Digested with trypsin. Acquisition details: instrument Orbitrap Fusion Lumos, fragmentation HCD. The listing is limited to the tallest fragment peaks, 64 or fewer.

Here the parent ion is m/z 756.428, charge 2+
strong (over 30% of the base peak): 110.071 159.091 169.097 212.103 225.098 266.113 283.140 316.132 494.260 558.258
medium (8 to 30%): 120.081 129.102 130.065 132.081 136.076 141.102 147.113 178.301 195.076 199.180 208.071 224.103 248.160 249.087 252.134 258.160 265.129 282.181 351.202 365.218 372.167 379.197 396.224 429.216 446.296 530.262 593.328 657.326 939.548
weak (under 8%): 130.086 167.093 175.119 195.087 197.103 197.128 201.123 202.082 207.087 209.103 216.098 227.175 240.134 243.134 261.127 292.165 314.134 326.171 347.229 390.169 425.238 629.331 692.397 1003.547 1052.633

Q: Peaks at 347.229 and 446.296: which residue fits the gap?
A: That is a gap of 99.067, so it matches valine (V) (residue mass 99.068).

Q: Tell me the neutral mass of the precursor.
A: The calculation (m/z − 1.00728) × 2 returns 1510.841 Da.

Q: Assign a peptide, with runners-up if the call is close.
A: NPALLPAM[+15.9949]LEVVTK [almost certain, 99%]

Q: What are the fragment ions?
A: y1-H2O = 129.102 | y1-NH3 = 130.086 | y1 = 147.113 | b2-NH3 = 195.076 | b2 = 212.103 | y2 = 248.160 | b3-H2O = 265.129 | b3-NH3 = 266.113 | internal PAL = 282.181 | b3 = 283.140 | internal PAM[+15.9949] = 316.132 | y3 = 347.229 | b4-NH3 = 379.197 | internal M[+15.9949]LE = 390.169 | b4 = 396.224 | internal LPAM[+15.9949] = 429.216 | y4 = 446.296 | internal PAM[+15.9949]LE = 558.258 | internal PAM[+15.9949]LEV = 657.326 | y9-CH4SO = 939.548 | y9 = 1003.547 | y10-CH4SO = 1052.633

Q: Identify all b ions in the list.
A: b2, b3 and b4.

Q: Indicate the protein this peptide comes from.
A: Clotting protein (A0A3G1VUM8), residues 472 to 485 (shared; other genes: 2).